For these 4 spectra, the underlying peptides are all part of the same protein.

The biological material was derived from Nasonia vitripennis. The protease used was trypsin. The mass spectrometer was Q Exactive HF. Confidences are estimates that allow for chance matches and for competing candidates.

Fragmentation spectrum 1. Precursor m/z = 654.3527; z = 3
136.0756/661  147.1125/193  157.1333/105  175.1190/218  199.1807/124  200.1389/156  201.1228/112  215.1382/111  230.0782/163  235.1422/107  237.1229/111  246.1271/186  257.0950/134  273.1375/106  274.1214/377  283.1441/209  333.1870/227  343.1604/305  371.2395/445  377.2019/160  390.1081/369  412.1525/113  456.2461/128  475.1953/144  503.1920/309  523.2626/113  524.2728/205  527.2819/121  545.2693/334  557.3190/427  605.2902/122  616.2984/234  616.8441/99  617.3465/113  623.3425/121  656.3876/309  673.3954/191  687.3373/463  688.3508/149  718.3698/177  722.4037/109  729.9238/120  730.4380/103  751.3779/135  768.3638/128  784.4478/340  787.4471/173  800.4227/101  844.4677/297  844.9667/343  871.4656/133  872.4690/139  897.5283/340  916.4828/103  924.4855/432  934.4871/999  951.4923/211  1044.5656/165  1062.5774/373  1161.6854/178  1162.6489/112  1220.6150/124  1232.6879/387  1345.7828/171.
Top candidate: IC[Carbamidomethyl]NDIIAVKPDVVFTEK
Match confidence: 99%
Annotated peaks:
y1 147.1125
a2 246.1271
b2 274.1214
internal NDI 343.1604
y3 377.2019
internal C[Carbamidomethyl]ND 390.1081
internal NDII 456.2461
a4 475.1953
b4 503.1920
y4 524.2728
y11(2+) 616.8441
y11(2+) 13C 617.3465
y5 623.3425
y12(2+) 673.3954
y6 722.4037
y13(2+) 729.9238
y14(2+) 787.4471
y15(2+) 844.4677
y15(2+) 13C 844.9667
y8-H2O 916.4828
y16(2+) 924.4855
y8 934.4871
y9-H2O 1044.5656
y9 1062.5774
y11 1232.6879
y12 1345.7828
Looks chimeric with: DFGHFYGSSYIAAPDGTR [z=3] - y1 175.1190, y3 333.1870, y5 545.2693, y7 687.3373, y8 800.4227

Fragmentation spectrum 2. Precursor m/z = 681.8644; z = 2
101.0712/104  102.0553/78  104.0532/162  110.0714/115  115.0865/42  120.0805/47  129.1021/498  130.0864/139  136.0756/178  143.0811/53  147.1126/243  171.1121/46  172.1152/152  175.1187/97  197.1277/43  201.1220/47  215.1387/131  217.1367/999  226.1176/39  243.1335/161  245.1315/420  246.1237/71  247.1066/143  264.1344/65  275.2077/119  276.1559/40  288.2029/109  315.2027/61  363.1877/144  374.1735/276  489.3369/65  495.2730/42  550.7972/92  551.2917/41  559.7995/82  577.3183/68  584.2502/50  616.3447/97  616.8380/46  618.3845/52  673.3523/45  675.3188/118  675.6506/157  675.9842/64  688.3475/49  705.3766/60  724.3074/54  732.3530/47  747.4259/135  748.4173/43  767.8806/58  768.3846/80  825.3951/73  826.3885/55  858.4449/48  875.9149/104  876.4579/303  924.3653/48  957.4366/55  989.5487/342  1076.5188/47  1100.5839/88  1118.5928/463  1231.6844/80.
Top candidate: MLELEEETIKK
Match confidence: 99%
Annotated peaks:
imm(E) 102.0553
imm(M) 104.0532
y1-H2O 129.1021
y1-NH3 130.0864
y1 147.1126
internal TI-H2O 197.1277
internal TI 215.1387
a2 217.1367
internal LE 243.1335
b2 245.1315
y2 275.2077
b3 374.1735
y4 489.3369
y8(2+) 495.2730
y9-H2O(2+) 550.7972
y9-NH3(2+) 551.2917
y9(2+) 559.7995
y10(2+) 616.3447
y5 618.3845
prec-NH3(2+) 673.3523
y6 747.4259
y7-H2O 858.4449
y7 876.4579
y8 989.5487
y9-H2O 1100.5839
y9 1118.5928
y10 1231.6844

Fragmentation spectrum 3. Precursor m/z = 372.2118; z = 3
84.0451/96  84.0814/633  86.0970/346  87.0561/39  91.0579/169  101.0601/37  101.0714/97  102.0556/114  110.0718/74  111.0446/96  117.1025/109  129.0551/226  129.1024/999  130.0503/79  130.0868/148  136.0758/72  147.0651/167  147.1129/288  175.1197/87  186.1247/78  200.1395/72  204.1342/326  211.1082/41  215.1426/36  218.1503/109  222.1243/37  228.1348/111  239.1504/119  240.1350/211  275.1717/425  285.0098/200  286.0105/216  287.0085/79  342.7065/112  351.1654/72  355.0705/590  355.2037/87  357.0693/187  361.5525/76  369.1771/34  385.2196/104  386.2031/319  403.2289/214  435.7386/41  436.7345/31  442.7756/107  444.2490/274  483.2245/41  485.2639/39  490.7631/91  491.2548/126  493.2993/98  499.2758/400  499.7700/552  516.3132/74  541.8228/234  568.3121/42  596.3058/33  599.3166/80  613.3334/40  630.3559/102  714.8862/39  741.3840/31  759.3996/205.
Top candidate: VQKENIQAGK
Match confidence: 99%
Annotated peaks:
imm(E-H2O) 84.0451
imm(K-NH3) 84.0814
imm(L/I) 86.0970
imm(N) 87.0561
imm(Q) 101.0714
imm(E) 102.0556
y1-H2O 129.1024
y1-NH3 130.0868
y1 147.1129
y2-H2O 186.1247
a2 200.1395
y2 204.1342
b2-NH3 211.1082
b2 228.1348
y3 275.1717
y4-H2O 385.2196
y4-NH3 386.2031
y4 403.2289
y8-NH3(2+) 435.7386
y8(2+) 444.2490
y9-H2O(2+) 499.2758
y9-NH3(2+) 499.7700
y5 516.3132
b5 599.3166
y6-NH3 613.3334
y6 630.3559
y7-H2O 741.3840
y7 759.3996

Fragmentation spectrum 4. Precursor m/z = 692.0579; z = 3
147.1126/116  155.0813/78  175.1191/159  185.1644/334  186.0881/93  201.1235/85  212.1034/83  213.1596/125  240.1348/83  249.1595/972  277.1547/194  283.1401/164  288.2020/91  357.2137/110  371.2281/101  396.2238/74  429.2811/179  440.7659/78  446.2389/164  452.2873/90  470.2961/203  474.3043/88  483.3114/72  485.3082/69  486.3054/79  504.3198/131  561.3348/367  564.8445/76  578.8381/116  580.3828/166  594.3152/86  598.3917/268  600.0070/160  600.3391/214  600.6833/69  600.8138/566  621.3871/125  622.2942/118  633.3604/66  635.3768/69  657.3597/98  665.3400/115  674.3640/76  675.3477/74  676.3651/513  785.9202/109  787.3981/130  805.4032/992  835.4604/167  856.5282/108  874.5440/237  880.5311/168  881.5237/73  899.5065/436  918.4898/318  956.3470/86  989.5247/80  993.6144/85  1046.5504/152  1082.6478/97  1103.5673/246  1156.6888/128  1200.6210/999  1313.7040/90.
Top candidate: YIKVEKLPGGAIEDSSVLR
Match confidence: 99%
Annotated peaks:
internal PG 155.0813
y1 175.1191
internal VL-CO 185.1644
internal GGA 186.0881
internal PGG 212.1034
internal VL 213.1596
a2 249.1595
b2 277.1547
internal PGGA 283.1401
y2 288.2020
internal KVE 357.2137
internal EKL 371.2281
internal PGGAI 396.2238
internal IKVE 470.2961
y4 474.3043
internal KVEK 485.3082
b8(2+) 486.3054
b4 504.3198
y5 561.3348
b11(2+) 578.8381
y17(3+) 600.0070
y17(3+) 13C 600.3391
y12(2+) 600.8138
b5 633.3604
b12(2+) 635.3768
y13(2+) 657.3597
y6 676.3651
y15(2+) 785.9202
y7-H2O 787.3981
y7 805.4032
y16(2+) 835.4604
b7-H2O 856.5282
b7 874.5440
y17(2+) 899.5065
y8 918.4898
y9 989.5247
y10 1046.5504
y11 1103.5673
y12 1200.6210
y13 1313.7040

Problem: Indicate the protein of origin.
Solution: T-complex protein 1 subunit gamma (A0A7M6UMW5).

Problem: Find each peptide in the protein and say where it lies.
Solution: VQKENIQAGK (24-33), YIKVEKLPGGAIEDSSVLR (201-219), MLELEEETIKK (270-280), ICNDIIAVKPDVVFTEK (281-297).

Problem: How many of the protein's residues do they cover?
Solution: Residue count: 57 covered of 550 total (10%).